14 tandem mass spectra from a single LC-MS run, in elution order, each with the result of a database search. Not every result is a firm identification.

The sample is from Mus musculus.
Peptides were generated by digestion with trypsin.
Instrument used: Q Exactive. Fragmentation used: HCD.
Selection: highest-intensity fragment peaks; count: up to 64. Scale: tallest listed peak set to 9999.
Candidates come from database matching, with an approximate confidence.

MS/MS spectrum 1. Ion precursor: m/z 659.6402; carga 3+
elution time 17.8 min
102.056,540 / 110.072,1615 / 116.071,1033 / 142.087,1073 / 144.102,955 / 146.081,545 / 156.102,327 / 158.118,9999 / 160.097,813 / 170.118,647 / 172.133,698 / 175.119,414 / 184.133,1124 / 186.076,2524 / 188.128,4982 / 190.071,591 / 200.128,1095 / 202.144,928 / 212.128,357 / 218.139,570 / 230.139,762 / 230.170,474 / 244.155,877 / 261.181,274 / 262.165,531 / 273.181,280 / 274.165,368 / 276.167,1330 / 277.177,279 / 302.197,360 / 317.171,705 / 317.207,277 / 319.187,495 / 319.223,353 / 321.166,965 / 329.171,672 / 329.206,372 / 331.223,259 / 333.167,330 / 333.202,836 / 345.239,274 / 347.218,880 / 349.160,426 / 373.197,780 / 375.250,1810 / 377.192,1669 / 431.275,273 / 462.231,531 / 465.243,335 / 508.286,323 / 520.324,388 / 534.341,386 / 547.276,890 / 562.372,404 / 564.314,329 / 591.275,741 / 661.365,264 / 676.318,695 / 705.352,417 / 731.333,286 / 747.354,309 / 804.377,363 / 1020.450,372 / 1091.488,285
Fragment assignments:
m/z 175.119: y1
m/z 276.167: y2
m/z 462.231: y4
m/z 591.275: y5
m/z 547.276: b3
m/z 676.318: b4
m/z 747.354: b5
m/z 804.377: b6
m/z 1020.450: b8
m/z 1091.488: b9
m/z 102.056: immonium E
m/z 110.072: immonium H
m/z 230.170: whole tag
Top candidate: [TMT6plex]-MADEAGSEAHREGETR as its M+2 isotope
Posterior probability: 90%
Other possibilities: none in contention
PTMs: a TMT 6/10/11-plex tag on the N-terminus; Matched intensity: 16%; Neutral mass: 1975.899 Da (M+2 peak); Order not shown by the fragments: M1-D3, S7-E8, H10-R11, G13-E14

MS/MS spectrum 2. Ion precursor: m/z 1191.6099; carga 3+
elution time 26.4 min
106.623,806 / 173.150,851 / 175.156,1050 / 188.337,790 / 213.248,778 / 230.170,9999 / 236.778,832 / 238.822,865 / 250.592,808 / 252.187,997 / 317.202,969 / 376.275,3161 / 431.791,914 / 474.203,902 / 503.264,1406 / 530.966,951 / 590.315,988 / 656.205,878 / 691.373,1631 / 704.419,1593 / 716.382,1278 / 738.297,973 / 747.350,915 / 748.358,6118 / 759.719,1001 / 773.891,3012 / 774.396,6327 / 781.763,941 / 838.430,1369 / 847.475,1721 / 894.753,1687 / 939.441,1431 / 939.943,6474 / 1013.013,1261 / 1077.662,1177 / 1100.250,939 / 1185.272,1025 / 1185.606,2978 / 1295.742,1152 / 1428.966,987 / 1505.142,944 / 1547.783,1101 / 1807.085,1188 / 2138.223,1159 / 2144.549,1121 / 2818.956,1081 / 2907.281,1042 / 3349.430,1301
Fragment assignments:
m/z 376.275: y1
m/z 431.791: y3++
m/z 1077.662: y5
m/z 847.475: y11++
m/z 1013.013: y14++
m/z 317.202: b1
m/z 503.264: b3
m/z 716.382: b9++
m/z 773.891: b10++
m/z 939.441: b13++
m/z 1185.272: prec-NH3+++
m/z 230.170: whole tag
m/z 774.396: b10++ isotope
m/z 939.943: b13++ isotope
m/z 1185.606: prec-NH3+++ isotope
Top candidate: [TMT6plex]-SGENEAQK[TMT6plex]EDSEDTGELSESQEK[TMT6plex]K[TMT6plex] as its M+2 isotope
Posterior probability: 90%
Other possibilities: none in contention
PTMs: a TMT 6/10/11-plex tag on the N-terminus, a TMT 6/10/11-plex tag on K8, a TMT 6/10/11-plex tag on K23 and a TMT 6/10/11-plex tag on K24; Matched intensity: 52%; Neutral mass: 3571.808 Da (M+2 peak); Order not shown by the fragments: G2-E3, N4-E9, S11-D13, T14-E19, S20-Q21, E22-K23

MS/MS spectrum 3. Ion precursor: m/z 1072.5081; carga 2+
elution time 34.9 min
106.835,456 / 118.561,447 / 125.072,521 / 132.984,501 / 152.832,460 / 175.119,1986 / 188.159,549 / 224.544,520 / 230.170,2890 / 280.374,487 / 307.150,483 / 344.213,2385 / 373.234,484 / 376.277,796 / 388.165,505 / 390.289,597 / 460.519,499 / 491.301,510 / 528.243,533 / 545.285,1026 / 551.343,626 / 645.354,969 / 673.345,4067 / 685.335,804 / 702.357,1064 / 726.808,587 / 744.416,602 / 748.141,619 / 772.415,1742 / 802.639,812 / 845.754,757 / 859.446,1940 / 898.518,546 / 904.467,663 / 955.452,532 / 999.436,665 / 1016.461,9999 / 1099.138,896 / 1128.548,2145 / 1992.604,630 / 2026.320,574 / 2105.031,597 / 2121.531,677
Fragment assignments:
m/z 175.119: y1
m/z 702.357: y6
m/z 1016.461: y9
m/z 344.213: b1
m/z 545.285: b3
m/z 673.345: b4
m/z 772.415: b5
m/z 859.446: b6
m/z 1128.548: b9
m/z 685.335: y6-NH3
m/z 999.436: y9-NH3
m/z 645.354: a4
m/z 744.416: a5
m/z 528.243: int(PPGFE)
m/z 230.170: whole tag
Top candidate: [TMT6plex]-NSNQVSGPN[Deamidated]GPC[Carbamidomethyl]PPGFER
Posterior probability: 80%
Other possibilities: none in contention
Neutral mass: 2143.002 Da

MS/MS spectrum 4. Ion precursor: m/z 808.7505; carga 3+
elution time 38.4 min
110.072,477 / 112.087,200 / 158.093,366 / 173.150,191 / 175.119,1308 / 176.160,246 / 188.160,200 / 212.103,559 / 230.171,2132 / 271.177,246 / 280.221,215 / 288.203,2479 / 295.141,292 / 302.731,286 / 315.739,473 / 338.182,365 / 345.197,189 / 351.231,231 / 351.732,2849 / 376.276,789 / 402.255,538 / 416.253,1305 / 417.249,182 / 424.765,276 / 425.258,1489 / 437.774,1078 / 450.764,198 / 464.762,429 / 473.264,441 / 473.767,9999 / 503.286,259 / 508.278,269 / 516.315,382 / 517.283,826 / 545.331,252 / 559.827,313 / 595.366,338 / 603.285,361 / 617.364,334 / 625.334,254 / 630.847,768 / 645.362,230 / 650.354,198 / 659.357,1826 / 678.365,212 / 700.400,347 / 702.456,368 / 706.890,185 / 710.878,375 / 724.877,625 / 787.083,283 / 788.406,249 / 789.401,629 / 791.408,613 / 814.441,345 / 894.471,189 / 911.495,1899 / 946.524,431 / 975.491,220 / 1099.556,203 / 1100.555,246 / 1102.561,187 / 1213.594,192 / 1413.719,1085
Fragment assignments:
m/z 175.119: y1
m/z 288.203: y2
m/z 417.249: y3
m/z 516.315: y4
m/z 617.364: y5
m/z 975.491: y8
m/z 702.456: b2
m/z 351.732: b2++
m/z 416.253: b3++
m/z 946.524: b4
m/z 473.767: b4++
m/z 517.283: b5++
m/z 630.847: b7++
m/z 659.357: b8++
m/z 724.877: b9++
m/z 158.093: y1-NH3
m/z 271.177: y2-NH3
m/z 700.400: y6-CH4SO
m/z 814.441: y7-CH4SO
m/z 911.495: y8-CH4SO
m/z 1099.556: y10-CH4SO
m/z 1213.594: y11-CH4SO
m/z 1413.719: y13-CH4SO
m/z 464.762: b4-H2O++
m/z 508.278: b5-H2O++
m/z 650.354: b8-H2O++
m/z 787.083: prec-CH4SO+++
m/z 212.103: int(PN)
m/z 112.087: immonium R-NH3
m/z 230.171: whole tag
m/z 1100.555: y10-CH4SO isotope
Top candidate: [TMT6plex]-K[TMT6plex]DEN[Deamidated]SINGMPNM[Oxidation]TVELR as its M+1 isotope
Posterior probability: 90%
Other possibilities: none in contention
PTMs: a TMT 6/10/11-plex tag on the N-terminus, a TMT 6/10/11-plex tag on K1, deamidation on N4 and oxidation on M12; Matched intensity: 72%; Neutral mass: 2423.230 Da (M+1 peak); Order not shown by the fragments: K1-D2, I6-N7, P10-M12

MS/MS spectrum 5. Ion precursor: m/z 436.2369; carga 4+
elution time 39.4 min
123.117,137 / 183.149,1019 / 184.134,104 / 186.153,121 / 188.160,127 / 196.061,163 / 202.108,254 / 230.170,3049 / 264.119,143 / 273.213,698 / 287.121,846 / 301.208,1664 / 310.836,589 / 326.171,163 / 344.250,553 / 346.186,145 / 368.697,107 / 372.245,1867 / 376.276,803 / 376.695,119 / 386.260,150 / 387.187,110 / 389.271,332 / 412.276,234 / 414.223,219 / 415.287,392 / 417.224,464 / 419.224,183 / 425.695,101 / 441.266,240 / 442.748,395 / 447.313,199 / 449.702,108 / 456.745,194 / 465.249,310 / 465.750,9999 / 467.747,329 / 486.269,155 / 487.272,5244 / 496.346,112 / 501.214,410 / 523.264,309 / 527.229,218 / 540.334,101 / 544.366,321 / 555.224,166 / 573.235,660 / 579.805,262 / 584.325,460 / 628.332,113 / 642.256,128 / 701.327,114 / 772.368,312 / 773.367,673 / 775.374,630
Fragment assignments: none made
Top candidate: unassigned
Neutral mass: 1740.918 Da

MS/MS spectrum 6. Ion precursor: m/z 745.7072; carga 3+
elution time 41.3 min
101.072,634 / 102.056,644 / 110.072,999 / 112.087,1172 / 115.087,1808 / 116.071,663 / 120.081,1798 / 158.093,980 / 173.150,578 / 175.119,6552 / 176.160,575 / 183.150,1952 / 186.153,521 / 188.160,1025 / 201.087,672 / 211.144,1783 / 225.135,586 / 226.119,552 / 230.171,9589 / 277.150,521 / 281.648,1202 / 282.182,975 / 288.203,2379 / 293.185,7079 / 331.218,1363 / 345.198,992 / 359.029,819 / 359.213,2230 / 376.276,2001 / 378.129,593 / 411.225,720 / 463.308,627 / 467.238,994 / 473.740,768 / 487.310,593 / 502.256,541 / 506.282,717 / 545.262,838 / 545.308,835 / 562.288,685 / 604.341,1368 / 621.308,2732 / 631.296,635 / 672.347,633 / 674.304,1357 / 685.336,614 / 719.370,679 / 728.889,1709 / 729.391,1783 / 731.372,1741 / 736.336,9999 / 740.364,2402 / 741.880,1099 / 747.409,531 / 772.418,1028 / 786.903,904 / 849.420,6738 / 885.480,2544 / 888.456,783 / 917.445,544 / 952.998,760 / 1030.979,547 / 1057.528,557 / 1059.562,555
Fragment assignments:
m/z 175.119: y1
m/z 331.218: y2
m/z 562.288: y4
m/z 281.648: y4++
m/z 359.213: b1
m/z 506.282: b2
m/z 621.308: b3
m/z 736.336: b4
m/z 849.420: b5
m/z 1059.562: b7
m/z 158.093: y1-NH3
m/z 545.262: y4-NH3
m/z 674.304: y5-NH3
m/z 685.336: y11-NH3++
m/z 741.880: y12-NH3++
m/z 282.182: int(PLA)
m/z 378.129: int(FDD)
m/z 411.225: int(PLAE)
m/z 102.056: immonium E
m/z 112.087: immonium R-NH3
m/z 120.081: immonium F
m/z 230.171: whole tag
Top candidate: [TMT6plex]-EFDDLPLAEQ[Deamidated]REAC[Carbamidomethyl]RR
Posterior probability: 85%
Other possibilities: [TMT6plex]-EFDDLPLAEQREAC[Carbamidomethyl]RR as its M+1 isotope, 5%
PTMs: a TMT 6/10/11-plex tag on the N-terminus, deamidation on Q10 and carbamidomethylation on C14; Matched intensity: 52%; Neutral mass: 2234.100 Da; Order not shown by the fragments: P6-L7, A8-E12, A13-C14

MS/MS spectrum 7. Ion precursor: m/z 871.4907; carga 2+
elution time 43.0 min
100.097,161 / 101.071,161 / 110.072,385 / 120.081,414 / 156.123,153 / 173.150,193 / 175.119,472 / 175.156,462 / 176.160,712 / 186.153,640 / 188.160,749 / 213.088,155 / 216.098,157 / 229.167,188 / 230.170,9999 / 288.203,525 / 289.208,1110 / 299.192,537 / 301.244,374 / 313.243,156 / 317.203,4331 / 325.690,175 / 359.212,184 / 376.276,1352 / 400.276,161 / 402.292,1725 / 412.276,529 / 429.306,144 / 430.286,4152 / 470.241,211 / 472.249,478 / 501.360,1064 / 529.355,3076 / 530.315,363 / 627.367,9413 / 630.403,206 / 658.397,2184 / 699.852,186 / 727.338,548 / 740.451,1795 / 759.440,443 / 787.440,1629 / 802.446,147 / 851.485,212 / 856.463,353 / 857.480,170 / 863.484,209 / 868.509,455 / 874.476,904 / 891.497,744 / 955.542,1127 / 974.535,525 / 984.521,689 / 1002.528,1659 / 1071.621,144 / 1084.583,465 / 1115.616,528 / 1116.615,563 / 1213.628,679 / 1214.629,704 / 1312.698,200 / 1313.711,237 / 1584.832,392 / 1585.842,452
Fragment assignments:
m/z 376.276: y1
m/z 530.315: y3
m/z 627.367: y4
m/z 740.451: y5
m/z 868.509: y6
m/z 955.542: y7
m/z 1084.583: y8
m/z 1213.628: y9
m/z 1312.698: y10
m/z 317.203: b1
m/z 430.286: b2
m/z 529.355: b3
m/z 658.397: b4
m/z 787.440: b5
m/z 874.476: b6
m/z 1002.528: b7
m/z 1115.616: b8
m/z 851.485: y6-NH3
m/z 412.276: b2-H2O
m/z 856.463: b6-H2O
m/z 984.521: b7-H2O
m/z 289.208: a1
m/z 402.292: a2
m/z 501.360: a3
m/z 630.403: a4
m/z 974.535: a7
m/z 216.098: int(SQ)
m/z 101.071: immonium Q
m/z 230.170: whole tag
m/z 1116.615: b8 isotope
m/z 1214.629: y9 isotope
m/z 1313.711: y10 isotope
Top candidate: [TMT6plex]-SLVEESQLPD[Dehydrated]GK[TMT6plex]
Posterior probability: 85%
Other possibilities: none in contention
PTMs: a TMT 6/10/11-plex tag on the N-terminus, dehydration on D10 and a TMT 6/10/11-plex tag on K12; Matched intensity: 83%; Neutral mass: 1740.967 Da; Order not shown by the fragments: D10-G11

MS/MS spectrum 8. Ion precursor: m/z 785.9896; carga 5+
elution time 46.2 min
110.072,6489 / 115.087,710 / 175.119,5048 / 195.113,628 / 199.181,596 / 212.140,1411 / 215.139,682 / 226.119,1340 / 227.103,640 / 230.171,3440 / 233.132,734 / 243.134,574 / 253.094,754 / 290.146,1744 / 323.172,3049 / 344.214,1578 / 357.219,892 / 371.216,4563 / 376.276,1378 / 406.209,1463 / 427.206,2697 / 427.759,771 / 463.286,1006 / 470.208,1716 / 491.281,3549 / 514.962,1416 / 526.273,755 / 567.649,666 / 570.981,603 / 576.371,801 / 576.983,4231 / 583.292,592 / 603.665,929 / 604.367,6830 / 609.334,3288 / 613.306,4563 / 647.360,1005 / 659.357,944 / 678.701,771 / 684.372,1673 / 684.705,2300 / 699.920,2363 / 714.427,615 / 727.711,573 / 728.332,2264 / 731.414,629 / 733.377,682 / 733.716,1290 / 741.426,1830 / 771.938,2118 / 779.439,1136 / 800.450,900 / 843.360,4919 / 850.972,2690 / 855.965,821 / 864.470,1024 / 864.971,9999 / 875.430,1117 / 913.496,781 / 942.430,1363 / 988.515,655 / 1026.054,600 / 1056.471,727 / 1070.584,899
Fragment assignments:
m/z 175.119: y1
m/z 290.146: y2
m/z 427.206: y3
m/z 526.273: y4
m/z 613.306: y5
m/z 728.332: y6
m/z 843.360: y7
m/z 942.430: y8
m/z 1056.471: y9
m/z 344.214: b1
m/z 491.281: b2
m/z 604.367: b3
m/z 741.426: b4
m/z 371.216: b4++
m/z 427.759: b5++
m/z 1070.584: b7
m/z 714.427: b8++
m/z 771.938: b9++
m/z 514.962: b9+++
m/z 800.450: b10++
m/z 864.971: b11++
m/z 576.983: b11+++
m/z 913.496: b12++
m/z 609.334: b12+++
m/z 1026.054: b14++
m/z 684.372: b14+++
m/z 733.377: b15+++
m/z 855.965: b11-H2O++
m/z 463.286: a2
m/z 576.371: a3
m/z 195.113: int(PP)
m/z 215.139: int(LT)
m/z 226.119: int(PQ)
m/z 227.103: int(EP)
m/z 243.134: int(LE)
m/z 253.094: int(HD)
m/z 323.172: int(PPQ)
m/z 470.208: int(PPQM[Oxidation])
m/z 583.292: int(PPQM[Oxidation]L)
m/z 659.357: int(K[TMT6plex]DGE)
m/z 110.072: immonium H
m/z 230.171: whole tag
m/z 684.705: b14+++ isotope
m/z 733.716: b15+++ isotope
Top candidate: [TMT6plex]-NFLHLTDK[TMT6plex]DGEPPQM[Oxidation]LLEDSNNVDDSVHDR as its M+1 isotope
Posterior probability: 95%
Other possibilities: none in contention
PTMs: a TMT 6/10/11-plex tag on the N-terminus, a TMT 6/10/11-plex tag on K8 and oxidation on M15; Matched intensity: 82%; Neutral mass: 3924.912 Da (M+1 peak); Order not shown by the fragments: T6-D7, P13-Q14, L16-N21

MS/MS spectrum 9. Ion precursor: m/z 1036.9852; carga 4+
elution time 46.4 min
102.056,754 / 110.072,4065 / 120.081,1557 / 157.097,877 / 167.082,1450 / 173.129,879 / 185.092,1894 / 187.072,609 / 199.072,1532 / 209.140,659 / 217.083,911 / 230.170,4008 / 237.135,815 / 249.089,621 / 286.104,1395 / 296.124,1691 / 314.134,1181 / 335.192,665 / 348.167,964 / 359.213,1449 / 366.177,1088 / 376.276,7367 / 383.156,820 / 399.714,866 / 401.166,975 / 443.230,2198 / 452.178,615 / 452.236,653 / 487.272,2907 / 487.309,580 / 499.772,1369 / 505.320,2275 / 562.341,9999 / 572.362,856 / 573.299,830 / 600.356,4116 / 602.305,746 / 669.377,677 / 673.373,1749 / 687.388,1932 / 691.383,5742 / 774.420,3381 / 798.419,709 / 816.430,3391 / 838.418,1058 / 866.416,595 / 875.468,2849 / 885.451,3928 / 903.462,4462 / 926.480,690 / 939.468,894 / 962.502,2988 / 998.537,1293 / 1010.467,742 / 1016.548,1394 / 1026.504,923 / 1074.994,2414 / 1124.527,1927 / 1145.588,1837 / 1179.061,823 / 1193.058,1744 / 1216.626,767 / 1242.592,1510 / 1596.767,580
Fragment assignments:
m/z 376.276: y1
m/z 505.320: y2
m/z 562.341: y3
m/z 691.383: y4
m/z 838.418: y5
m/z 939.468: y6
m/z 1026.504: y7
m/z 359.213: b1
m/z 487.272: b2
m/z 600.356: b3
m/z 687.388: b4
m/z 816.430: b5
m/z 903.462: b6
m/z 1016.548: b7
m/z 1145.588: b8
m/z 1216.626: b9
m/z 1010.467: b16++
m/z 1074.994: b17++
m/z 1124.527: b18++
m/z 1193.058: b19++
m/z 1242.592: b20++
m/z 487.309: y2-H2O
m/z 673.373: y4-H2O
m/z 774.420: y5-CH4SO
m/z 962.502: y7-CH4SO
m/z 1596.767: y13-CH4SO
m/z 669.377: b4-H2O
m/z 798.419: b5-H2O
m/z 885.451: b6-H2O
m/z 998.537: b7-H2O
m/z 572.362: a3
m/z 875.468: a6
m/z 157.097: int(PS-CO)
m/z 167.082: int(PS-H2O)
m/z 185.092: int(PS)
m/z 187.072: int(GE)
m/z 199.072: int(SE-H2O)
m/z 209.140: int(VH-CO)
m/z 217.083: int(SE)
m/z 237.135: int(VH)
m/z 249.089: int(TM[Oxidation])
m/z 296.124: int(PSE-H2O)
m/z 314.134: int(PSE)
m/z 348.167: int(HEV-H2O)
m/z 366.177: int(HEV)
m/z 401.166: int(PSES)
m/z 102.056: immonium E
m/z 110.072: immonium H
m/z 120.081: immonium F
m/z 230.170: whole tag
Top candidate: [TMT6plex]-EQLSESIEASGEETYHEVHVPSESSFSTM[Oxidation]EGEK[TMT6plex] as its M+1 isotope
Posterior probability: 99%
Other possibilities: none in contention
PTMs: a TMT 6/10/11-plex tag on the N-terminus, oxidation on M29 and a TMT 6/10/11-plex tag on K33; Matched intensity: 89%; Neutral mass: 4143.912 Da (M+1 peak); Order not shown by the fragments: S10-H16, P21-F26

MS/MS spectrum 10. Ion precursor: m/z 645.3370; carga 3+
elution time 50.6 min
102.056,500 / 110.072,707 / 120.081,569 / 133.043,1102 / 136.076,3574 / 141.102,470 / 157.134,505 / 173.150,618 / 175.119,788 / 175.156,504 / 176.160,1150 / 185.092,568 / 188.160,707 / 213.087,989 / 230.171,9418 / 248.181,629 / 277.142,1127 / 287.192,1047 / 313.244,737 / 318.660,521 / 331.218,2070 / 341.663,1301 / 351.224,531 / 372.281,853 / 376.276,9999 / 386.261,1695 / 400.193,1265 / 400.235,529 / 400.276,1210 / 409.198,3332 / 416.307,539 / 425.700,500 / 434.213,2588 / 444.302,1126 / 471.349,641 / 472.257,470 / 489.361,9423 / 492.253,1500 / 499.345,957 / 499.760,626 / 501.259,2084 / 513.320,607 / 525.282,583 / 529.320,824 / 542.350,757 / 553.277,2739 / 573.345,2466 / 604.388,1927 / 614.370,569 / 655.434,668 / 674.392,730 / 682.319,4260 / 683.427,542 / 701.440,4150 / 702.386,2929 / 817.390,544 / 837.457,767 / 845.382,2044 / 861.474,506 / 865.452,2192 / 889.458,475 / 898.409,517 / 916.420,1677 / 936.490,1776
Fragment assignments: none made
Top candidate: no reliable match
Neutral mass: 1932.989 Da

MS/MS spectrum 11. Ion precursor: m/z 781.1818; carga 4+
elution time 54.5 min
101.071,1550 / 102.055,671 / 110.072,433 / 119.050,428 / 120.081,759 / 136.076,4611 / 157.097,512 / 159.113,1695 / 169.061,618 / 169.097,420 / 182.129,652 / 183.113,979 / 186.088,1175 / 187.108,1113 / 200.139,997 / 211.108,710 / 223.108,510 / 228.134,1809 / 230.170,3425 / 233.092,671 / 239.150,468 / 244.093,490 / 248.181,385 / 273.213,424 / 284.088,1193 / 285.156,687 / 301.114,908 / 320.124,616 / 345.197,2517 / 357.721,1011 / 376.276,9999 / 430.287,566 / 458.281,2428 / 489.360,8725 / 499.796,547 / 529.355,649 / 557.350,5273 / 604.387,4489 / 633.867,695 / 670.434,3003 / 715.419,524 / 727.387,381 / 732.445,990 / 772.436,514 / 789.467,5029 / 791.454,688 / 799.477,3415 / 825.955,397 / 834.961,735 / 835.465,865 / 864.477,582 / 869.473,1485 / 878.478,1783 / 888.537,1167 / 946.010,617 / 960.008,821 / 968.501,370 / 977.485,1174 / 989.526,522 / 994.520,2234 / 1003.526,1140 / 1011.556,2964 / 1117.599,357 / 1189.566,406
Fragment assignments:
m/z 376.276: y1
m/z 489.360: y2
m/z 604.387: y3
m/z 732.445: y4
m/z 789.467: y5
m/z 888.537: y6
m/z 345.197: b1
m/z 458.281: b2
m/z 557.350: b3
m/z 670.434: b4
m/z 799.477: b5
m/z 1011.556: b7
m/z 633.867: b9++
m/z 834.961: b13++
m/z 878.478: b14++
m/z 960.008: b15++
m/z 1003.526: b16++
m/z 715.419: y4-NH3
m/z 357.721: y4-H2O++
m/z 772.436: y5-NH3
m/z 499.796: y7-H2O++
m/z 825.955: b13-H2O++
m/z 869.473: b14-H2O++
m/z 994.520: b16-H2O++
m/z 430.287: a2
m/z 529.355: a3
m/z 157.097: int(VG)
m/z 159.113: int(SV-CO)
m/z 169.097: int(PA)
m/z 186.088: int(GQ)
m/z 187.108: int(SV)
m/z 200.139: int(VQ-CO)
m/z 228.134: int(VQ)
m/z 244.093: int(QD)
m/z 285.156: int(QVG)
m/z 301.114: int(GQD)
m/z 101.071: immonium Q
m/z 102.055: immonium E
m/z 120.081: immonium F
m/z 136.076: immonium Y
m/z 230.170: whole tag
m/z 835.465: b13++ isotope
Top candidate: [TMT6plex]-DLVIEPDVRPAFSSYSVQVGQDLK[TMT6plex] as its M+1 isotope
Posterior probability: 98%
Other possibilities: none in contention
PTMs: a TMT 6/10/11-plex tag on the N-terminus and a TMT 6/10/11-plex tag on K24; Matched intensity: 87%; Neutral mass: 3120.698 Da (M+1 peak); Order not shown by the fragments: P6-D7, V8-R9, P10-S13, V17-Q18

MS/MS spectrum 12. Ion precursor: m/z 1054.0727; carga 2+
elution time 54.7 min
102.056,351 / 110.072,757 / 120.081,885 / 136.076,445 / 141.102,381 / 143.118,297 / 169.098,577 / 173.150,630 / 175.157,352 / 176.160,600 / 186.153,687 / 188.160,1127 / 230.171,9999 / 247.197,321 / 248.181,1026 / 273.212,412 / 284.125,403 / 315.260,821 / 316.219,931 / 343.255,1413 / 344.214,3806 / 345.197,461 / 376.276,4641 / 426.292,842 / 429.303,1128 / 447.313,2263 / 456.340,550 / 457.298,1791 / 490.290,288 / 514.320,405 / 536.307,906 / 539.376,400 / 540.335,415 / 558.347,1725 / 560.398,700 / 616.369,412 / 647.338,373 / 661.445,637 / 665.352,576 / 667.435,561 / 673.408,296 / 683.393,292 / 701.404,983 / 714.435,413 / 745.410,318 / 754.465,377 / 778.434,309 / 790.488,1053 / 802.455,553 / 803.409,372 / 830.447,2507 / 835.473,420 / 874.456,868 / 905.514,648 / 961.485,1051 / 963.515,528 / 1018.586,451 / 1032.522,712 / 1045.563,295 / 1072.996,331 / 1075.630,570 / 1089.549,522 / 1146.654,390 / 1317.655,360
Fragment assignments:
m/z 376.276: y1
m/z 447.313: y2
m/z 560.398: y3
m/z 661.445: y4
m/z 790.488: y5
m/z 905.514: y6
m/z 1075.630: y8
m/z 1146.654: y9
m/z 344.214: b1
m/z 457.298: b2
m/z 558.347: b3
m/z 701.404: b4
m/z 830.447: b5
m/z 961.485: b6
m/z 1032.522: b7
m/z 1089.549: b8
m/z 1317.655: b10
m/z 540.335: b3-H2O
m/z 683.393: b4-H2O
m/z 316.219: a1
m/z 429.303: a2
m/z 673.408: a4
m/z 802.455: a5
m/z 1045.563: prec-NH3++
m/z 102.056: immonium E
m/z 230.171: whole tag
Top candidate: [TMT6plex]-NLTE[Methyl]EMAGLDETIAK[TMT6plex]
Posterior probability: 90%
Other possibilities: none in contention
PTMs: a TMT 6/10/11-plex tag on the N-terminus, methylation on E4 and a TMT 6/10/11-plex tag on K15; Matched intensity: 64%; Neutral mass: 2106.131 Da; Order not shown by the fragments: none

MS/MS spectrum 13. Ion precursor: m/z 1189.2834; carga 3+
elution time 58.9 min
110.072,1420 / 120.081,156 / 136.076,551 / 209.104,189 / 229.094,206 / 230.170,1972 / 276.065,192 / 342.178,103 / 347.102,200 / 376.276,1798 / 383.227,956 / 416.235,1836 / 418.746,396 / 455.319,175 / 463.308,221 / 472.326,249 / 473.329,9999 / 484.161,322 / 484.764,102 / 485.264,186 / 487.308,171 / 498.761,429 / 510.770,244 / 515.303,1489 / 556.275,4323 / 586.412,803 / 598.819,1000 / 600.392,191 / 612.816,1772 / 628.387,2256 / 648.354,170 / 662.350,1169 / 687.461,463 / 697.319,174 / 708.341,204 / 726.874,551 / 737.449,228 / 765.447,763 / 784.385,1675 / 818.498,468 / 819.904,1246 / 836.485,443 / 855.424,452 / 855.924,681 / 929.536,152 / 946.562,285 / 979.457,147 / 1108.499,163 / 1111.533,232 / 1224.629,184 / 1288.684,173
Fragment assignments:
m/z 376.276: y1
m/z 473.329: y2
m/z 586.412: y3
m/z 687.461: y4
m/z 818.498: y5
m/z 946.562: y6
m/z 416.235: b2
m/z 515.303: b3
m/z 628.387: b4
m/z 765.447: b5
m/z 383.227: b5++
m/z 836.485: b6
m/z 418.746: b6++
m/z 498.761: b7++
m/z 1111.533: b8
m/z 556.275: b8++
m/z 1224.629: b9
m/z 612.816: b9++
m/z 662.350: b10++
m/z 726.874: b11++
m/z 784.385: b12++
m/z 819.904: b13++
m/z 855.424: b14++
m/z 455.319: y2-H2O
m/z 929.536: y6-NH3
m/z 487.308: a3
m/z 600.392: a4
m/z 737.449: a5
m/z 209.104: int(HA)
m/z 229.094: int(NN)
m/z 276.065: int(C[Carbamidomethyl]D)
m/z 342.178: int(NNI)
m/z 347.102: int(AC[Carbamidomethyl]D)
m/z 484.161: int(HAC[Carbamidomethyl]D)
m/z 110.072: immonium H
m/z 136.076: immonium Y
m/z 230.170: whole tag
m/z 855.924: b14++ isotope
Top candidate: [TMT6plex]-ADVIHAC[Carbamidomethyl]DIVEDAAIAYGYNNIQMTLPK[TMT6plex] as its M+2 isotope
Posterior probability: 95%
Other possibilities: none in contention
PTMs: a TMT 6/10/11-plex tag on the N-terminus, carbamidomethylation on C7 and a TMT 6/10/11-plex tag on K28; Matched intensity: 93%; Neutral mass: 3564.828 Da (M+2 peak); Order not shown by the fragments: A1-D2, I15-I22

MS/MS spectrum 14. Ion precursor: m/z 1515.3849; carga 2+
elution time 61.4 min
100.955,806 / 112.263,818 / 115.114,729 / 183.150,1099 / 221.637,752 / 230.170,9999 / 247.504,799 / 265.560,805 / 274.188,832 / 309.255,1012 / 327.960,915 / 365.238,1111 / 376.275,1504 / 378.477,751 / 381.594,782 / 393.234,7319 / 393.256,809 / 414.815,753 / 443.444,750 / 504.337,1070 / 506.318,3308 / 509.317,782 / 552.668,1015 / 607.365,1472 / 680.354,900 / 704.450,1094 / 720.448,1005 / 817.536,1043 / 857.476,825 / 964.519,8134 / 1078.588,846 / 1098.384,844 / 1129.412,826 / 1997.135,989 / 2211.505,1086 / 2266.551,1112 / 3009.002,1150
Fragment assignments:
m/z 376.275: y1
m/z 504.337: y2
m/z 704.450: y4
m/z 817.536: y5
m/z 393.234: b1
m/z 506.318: b2
m/z 607.365: b3
m/z 720.448: b4
m/z 964.519: b6
m/z 365.238: a1
m/z 230.170: whole tag
Top candidate: [TMT6plex]-YLTLEDVAELVQPSPLTLLTVQK[TMT6plex] as its M+1 isotope
Posterior probability: 90%
Other possibilities: none in contention
PTMs: a TMT 6/10/11-plex tag on the N-terminus and a TMT 6/10/11-plex tag on K23; Matched intensity: 62%; Neutral mass: 3028.755 Da (M+1 peak); Order not shown by the fragments: E5-D6, V7-L18, T20-V21